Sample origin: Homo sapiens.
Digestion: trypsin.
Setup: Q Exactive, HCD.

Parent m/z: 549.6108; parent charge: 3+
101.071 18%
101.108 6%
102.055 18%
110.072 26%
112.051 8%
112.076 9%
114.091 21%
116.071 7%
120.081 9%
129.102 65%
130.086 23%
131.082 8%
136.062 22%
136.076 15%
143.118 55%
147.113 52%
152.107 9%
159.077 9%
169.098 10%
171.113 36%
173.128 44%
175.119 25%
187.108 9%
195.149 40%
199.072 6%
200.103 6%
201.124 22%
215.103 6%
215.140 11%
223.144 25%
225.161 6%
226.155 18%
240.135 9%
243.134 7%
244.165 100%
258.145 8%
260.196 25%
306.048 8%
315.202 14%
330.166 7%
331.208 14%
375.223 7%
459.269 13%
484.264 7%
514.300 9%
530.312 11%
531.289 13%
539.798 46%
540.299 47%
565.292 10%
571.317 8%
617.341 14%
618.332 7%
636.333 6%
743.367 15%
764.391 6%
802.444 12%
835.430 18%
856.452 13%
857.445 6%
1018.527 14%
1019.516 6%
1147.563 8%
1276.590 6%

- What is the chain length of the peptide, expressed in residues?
  Peptide length = 15 residues.

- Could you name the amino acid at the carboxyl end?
  Lysine, symbol K.

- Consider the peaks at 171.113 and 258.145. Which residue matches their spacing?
  A gap of 87.032 fits serine (S), residue mass 87.032.

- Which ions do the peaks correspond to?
  101.071 is imm Q, 101.108 is imm K, 102.055 is imm E, 129.102 is y1-H2O, 130.086 is y1-NH3, 143.118 is a2, 147.113 is y1, 171.113 is b2, 240.135 is b3-H2O, 258.145 is b3, 260.196 is y2, 330.166 is SLE internal, 375.223 is y3, 802.444 is y7, 1018.527 is y9, 1147.563 is y10, 1276.590 is y11

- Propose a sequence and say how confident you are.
  VASLEESEGNKQDLK
Match probability: 0.99

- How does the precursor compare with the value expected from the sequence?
  From the calculated m/z, 549.6126, an error of -3.2 ppm follows.

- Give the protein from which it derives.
  Cytoskeleton-associated protein 4 (CKAP4, Q07065), residues 273 to 287.